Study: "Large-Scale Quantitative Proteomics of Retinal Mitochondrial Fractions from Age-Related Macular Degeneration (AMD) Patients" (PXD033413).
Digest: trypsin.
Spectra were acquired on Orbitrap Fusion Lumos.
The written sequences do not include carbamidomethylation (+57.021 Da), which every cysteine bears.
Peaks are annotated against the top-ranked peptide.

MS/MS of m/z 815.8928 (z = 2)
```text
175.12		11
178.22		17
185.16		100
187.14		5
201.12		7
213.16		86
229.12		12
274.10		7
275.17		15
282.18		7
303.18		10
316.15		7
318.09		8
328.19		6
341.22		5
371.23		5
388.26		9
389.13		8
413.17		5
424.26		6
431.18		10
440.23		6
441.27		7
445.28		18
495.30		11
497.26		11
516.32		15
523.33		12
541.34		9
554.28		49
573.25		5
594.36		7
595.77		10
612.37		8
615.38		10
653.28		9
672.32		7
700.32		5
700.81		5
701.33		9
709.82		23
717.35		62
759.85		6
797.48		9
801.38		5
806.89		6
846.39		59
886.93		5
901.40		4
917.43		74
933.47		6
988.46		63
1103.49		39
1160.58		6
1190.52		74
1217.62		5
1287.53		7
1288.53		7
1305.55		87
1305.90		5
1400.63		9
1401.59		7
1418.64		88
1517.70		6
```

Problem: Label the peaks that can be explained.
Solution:
y1 +R: 175.12
y2 +Q: 303.18
y4 +GH: 497.26
y5 +G: 554.28
y6 +Y: 717.35
y7 +E: 846.39
y8 +A: 917.43
y9 +A: 988.46
y10 +D: 1103.49
y11 +S: 1190.52
y11^2: 595.77
y12 +D: 1305.55
y12^2: 653.28
y13 +L: 1418.64
y13^2: 709.82
y14 +V: 1517.70
b2 +IV: 213.16
b4 +LD: 441.27
y6-17: 700.32
y12-18: 1287.53
y12-17: 1288.53
y13-18: 1400.63
y13-17: 1401.59
y13-18^2: 700.81
a2: 185.16
p-18^2: 806.89
internal LD-28: 201.12
internal LD: 229.12
internal SDA: 274.10
internal LDS: 316.15
internal DSD: 318.09
internal VLD: 328.19
internal DSDA: 389.13
internal LDSD: 431.18

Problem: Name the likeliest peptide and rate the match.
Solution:
1. IVLDSDAAEYGGHQR (very strong, 99%)